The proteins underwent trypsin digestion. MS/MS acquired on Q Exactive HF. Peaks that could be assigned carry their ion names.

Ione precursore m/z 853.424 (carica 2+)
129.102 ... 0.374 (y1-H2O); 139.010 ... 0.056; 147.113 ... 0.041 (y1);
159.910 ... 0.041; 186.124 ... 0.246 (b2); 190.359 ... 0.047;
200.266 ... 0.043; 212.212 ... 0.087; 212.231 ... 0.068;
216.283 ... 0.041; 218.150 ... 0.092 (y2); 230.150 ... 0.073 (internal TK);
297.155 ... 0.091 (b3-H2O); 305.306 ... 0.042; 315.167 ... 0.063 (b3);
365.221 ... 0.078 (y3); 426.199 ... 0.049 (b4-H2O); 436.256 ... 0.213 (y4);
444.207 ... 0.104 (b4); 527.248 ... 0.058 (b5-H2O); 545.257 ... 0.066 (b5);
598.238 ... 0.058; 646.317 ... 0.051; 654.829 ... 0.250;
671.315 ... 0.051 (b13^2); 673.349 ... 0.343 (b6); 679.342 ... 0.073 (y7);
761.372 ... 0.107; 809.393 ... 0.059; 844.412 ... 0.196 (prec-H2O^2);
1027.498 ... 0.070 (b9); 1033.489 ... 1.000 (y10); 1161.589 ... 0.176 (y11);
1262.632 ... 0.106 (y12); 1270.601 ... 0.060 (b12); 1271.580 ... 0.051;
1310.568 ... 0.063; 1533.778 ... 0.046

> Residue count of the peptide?
A total of 16 residues.

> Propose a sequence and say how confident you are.
GKEETKPQEAGDAFAK (firm)

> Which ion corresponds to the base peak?
m/z 1033.489 is labelled y10, which refers to the last 10 residues (PQEAGDAFAK), charge 1+.